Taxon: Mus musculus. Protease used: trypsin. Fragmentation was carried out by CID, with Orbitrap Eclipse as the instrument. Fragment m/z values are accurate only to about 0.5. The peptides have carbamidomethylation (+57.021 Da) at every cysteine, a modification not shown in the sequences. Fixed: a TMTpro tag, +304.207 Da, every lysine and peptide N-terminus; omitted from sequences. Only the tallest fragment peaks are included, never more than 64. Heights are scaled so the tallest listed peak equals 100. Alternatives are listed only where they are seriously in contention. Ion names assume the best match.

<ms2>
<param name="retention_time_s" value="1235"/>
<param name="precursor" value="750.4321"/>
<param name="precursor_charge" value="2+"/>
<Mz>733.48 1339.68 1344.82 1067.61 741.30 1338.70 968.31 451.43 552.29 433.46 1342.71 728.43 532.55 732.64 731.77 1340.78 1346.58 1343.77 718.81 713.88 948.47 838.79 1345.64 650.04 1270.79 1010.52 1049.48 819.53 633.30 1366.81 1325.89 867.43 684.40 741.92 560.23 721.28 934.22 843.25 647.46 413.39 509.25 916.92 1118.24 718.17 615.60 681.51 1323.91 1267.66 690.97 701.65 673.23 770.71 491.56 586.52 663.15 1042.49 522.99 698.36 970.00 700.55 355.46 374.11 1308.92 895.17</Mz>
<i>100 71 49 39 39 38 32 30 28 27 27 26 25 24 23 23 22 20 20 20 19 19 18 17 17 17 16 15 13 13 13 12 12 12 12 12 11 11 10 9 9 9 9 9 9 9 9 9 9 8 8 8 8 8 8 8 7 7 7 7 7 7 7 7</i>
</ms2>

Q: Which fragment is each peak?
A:
- 451.43: y1+
- 552.29: y2+
- 681.51: y3+
- 867.43: y5+
- 968.31: y6+
- 1067.61: y7+
- 532.55: b2+
- 633.30: b3+
- 819.53: b5+
- 948.47: b6+
- 1049.48: b7+
- 433.46: b1+ or y1-H2O+
- 741.30: prec-H2O++

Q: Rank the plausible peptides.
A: QVTDAETK - 98%

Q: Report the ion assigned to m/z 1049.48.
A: m/z 1049.48 is assigned as b7+, that is, the first 7 residues (QVTDAET), charge 1+.

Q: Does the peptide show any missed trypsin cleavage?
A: The peptide contains none.

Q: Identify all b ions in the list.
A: b2, b3, b5, b6 and b7.

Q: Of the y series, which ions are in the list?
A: y1, y2, y3, y5, y6 and y7.